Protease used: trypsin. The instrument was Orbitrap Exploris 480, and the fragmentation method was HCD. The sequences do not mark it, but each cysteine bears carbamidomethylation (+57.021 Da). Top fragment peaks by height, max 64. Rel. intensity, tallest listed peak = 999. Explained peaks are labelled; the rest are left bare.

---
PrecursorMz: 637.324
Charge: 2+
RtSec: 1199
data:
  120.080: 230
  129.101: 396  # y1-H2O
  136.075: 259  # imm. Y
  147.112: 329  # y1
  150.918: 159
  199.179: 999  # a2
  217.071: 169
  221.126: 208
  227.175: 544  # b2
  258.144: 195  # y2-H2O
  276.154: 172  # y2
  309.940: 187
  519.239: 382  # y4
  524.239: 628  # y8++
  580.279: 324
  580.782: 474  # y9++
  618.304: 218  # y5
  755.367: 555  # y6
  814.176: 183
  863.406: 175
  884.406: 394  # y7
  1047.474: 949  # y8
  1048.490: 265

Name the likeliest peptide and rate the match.
#1 LLYEHVNEEK (99%)

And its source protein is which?
Dipeptidyl Peptidase Four (IV) family (dpf-3, H2KZK7), residues 323 to 332.